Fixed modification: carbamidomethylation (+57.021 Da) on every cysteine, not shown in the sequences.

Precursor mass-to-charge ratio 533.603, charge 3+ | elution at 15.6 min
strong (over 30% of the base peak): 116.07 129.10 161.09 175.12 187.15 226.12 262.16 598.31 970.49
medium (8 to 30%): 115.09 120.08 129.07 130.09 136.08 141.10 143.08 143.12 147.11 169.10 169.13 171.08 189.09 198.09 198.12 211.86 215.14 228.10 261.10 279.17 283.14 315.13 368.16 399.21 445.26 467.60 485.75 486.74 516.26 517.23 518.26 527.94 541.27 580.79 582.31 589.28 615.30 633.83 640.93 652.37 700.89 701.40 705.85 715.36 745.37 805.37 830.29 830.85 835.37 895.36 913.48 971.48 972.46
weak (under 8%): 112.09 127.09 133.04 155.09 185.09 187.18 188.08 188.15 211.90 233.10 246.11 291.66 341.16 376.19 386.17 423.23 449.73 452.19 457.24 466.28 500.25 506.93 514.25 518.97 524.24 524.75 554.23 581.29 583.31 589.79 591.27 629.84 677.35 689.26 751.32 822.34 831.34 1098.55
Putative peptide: STGSAPQGPAYHGVNR
Conf.: 0.99
Mods: none; Elemental formula: C67H103N23O23; Intensity explained: 37%; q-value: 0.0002; Species: Homo sapiens; Measured neutral mass: 1597.787 Da; Order not shown by the fragments: S1-T2, P9-A10, G13-N15
Annotation: 175.12 [y1] | 445.26 [y4] | 582.31 [y5] | 291.66 [y5 2+] | 745.37 [y6] | 913.48 [y8] | 457.24 [y8 2+] | 970.49 [y9] | 485.75 [y9 2+] | 1098.55 [y10] | 598.31 [y11 2+] | 633.83 [y12 2+] | 677.35 [y13 2+] | 705.85 [y14 2+] | 189.09 [b2] | 246.11 [b3] | 283.14 [y5-NH3 2+] | 541.27 [y10-NH3 2+] | 589.79 [y11-NH3 2+] | 171.08 [b2-H2O] | 228.10 [b3-H2O] | 315.13 [b4-H2O] | 386.17 [b5-H2O] | 161.09 [a2] | 226.12 [GPA internal] | 112.09 [immonium R-NH3] | 136.08 [immonium Y]

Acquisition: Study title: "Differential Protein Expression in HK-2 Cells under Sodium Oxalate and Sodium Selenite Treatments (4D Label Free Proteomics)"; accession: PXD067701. The sample under study is from Homo sapiens. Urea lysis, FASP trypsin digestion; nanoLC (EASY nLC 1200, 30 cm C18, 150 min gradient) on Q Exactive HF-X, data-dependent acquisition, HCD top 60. Sample details: strain: HK-2; material: cells. The digest was prepared with trypsin. The data were collected using HCD fragmentation.